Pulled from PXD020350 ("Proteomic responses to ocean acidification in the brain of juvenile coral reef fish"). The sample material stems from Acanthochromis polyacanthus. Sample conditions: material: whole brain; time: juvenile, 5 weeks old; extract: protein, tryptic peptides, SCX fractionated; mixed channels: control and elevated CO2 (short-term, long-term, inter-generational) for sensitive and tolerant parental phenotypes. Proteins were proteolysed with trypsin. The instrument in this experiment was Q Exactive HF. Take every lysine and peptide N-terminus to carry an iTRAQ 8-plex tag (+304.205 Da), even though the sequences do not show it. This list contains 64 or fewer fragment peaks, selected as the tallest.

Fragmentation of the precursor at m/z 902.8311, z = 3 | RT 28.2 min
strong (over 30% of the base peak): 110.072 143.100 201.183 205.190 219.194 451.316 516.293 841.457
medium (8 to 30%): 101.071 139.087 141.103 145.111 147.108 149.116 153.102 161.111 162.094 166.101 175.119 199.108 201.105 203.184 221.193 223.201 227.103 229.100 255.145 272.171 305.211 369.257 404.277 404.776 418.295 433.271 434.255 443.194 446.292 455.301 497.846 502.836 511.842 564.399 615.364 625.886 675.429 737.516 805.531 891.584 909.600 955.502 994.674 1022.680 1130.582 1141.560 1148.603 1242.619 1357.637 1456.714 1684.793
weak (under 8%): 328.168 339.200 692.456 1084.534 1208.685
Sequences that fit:
1. KATIPMVDTGENPEVPFPR: 0.99
Elemental formula: C107[13C]14H196N30[15N]2O35S; Calculated mass: 2705.4672 Da; Mass error: +1.6 ppm; Intensity explained: 41%; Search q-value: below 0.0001; From protein: V-type proton ATPase subunit a (A0A3Q1FTF3); Protein's organism: Acanthochromis polyacanthus; Precursor neutral mass: 2705.471 Da
Ions assigned:
* 175.12 = y1+
* 255.15 = y2-NH3+
* 272.17 = y2+
* 305.21 = intact tag
* 328.17 = int. PMV
* 369.26 = b1++
* 404.78 = b2++
* 443.19 = int. PMVD
* 446.29 = b3-H2O++
* 455.30 = b3++
* 502.84 = b4-H2O++
* 511.84 = b4++
* 516.29 = y4+
* 615.36 = y5+
* 625.89 = b6++
* 675.43 = b7++
* 737.52 = b1+
* 841.46 = y7+
* 891.58 = b3-H2O+
* 909.60 = b3+
* 955.50 = y8+
* 1022.68 = b4+
* 1084.53 = y9+
* 1141.56 = y10+
* 1242.62 = y11+
* 1357.64 = y12+
* 1456.71 = y13+
* 1684.79 = y15+